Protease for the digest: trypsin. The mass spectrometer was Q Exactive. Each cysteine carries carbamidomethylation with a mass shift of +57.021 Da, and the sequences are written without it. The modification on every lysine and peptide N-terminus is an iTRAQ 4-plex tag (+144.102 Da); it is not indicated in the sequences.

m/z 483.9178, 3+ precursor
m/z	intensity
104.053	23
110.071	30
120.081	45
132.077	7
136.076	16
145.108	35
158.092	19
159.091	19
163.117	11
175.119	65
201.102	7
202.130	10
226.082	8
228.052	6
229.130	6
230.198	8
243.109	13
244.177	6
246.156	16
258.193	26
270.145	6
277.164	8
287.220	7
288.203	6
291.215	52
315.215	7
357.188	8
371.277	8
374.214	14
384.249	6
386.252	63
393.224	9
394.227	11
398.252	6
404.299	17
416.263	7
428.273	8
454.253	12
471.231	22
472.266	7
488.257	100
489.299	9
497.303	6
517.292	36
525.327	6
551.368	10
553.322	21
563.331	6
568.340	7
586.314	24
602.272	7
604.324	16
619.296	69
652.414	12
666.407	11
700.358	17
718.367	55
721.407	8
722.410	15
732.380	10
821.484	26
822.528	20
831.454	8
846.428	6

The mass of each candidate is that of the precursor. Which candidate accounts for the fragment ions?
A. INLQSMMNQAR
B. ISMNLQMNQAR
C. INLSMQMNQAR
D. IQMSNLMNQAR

It is D, IQMSNLMNQAR. Matches among the b and y ions: 7 for A, 7 for B, 7 for C and 13 for D.

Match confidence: 0.99
Labelled peaks: 104.053 (imm(M)); 145.108 (intact tag); 158.092 (y1-NH3); 175.119 (y1); 229.130 (y2-NH3); 230.198 (a1); 243.109 (internal NQ); 246.156 (y2); 258.193 (b1); 357.188 (y3-NH3); 374.214 (y3); 386.252 (b2); 471.231 (y4-NH3); 488.257 (y4); 489.299 (a3); 517.292 (b3); 586.314 (b4-H2O); 602.272 (y5-NH3); 604.324 (b4); 619.296 (y5); 700.358 (b5-H2O); 718.367 (b5); 732.380 (y6); 831.454 (b6); 846.428 (y7)